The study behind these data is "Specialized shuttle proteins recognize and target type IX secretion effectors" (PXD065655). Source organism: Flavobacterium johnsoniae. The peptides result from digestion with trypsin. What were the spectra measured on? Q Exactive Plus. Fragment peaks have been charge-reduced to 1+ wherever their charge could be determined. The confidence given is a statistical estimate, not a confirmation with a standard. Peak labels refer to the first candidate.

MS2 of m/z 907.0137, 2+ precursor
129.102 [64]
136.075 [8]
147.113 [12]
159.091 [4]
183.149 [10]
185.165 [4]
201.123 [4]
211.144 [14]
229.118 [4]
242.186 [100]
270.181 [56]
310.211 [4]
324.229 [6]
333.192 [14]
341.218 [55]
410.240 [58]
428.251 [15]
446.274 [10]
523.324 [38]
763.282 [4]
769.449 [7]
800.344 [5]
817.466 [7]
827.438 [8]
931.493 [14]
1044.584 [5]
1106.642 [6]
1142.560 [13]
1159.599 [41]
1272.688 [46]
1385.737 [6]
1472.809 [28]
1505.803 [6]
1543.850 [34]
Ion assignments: 147.113 -> y1, 333.192 -> y2, 446.274 -> y3, 931.493 -> y8, 1044.584 -> y9, 1159.599 -> y10, 1272.688 -> y11, 1472.809 -> y13, 1543.850 -> y14, 270.181 -> b2, 341.218 -> b3, 428.251 -> b4, 769.449 -> b7, 410.240 -> b4-18, 523.324 -> b5-18, 129.102 -> a1, 242.186 -> a2, 201.123 -> internal SL, 229.118 -> internal ID, 159.091 -> immonium W
Peptide matches: {"[+57.0215]-VIASLIDLNTGNVLWK": 0.70}
Measured neutral mass: 1812.013 Da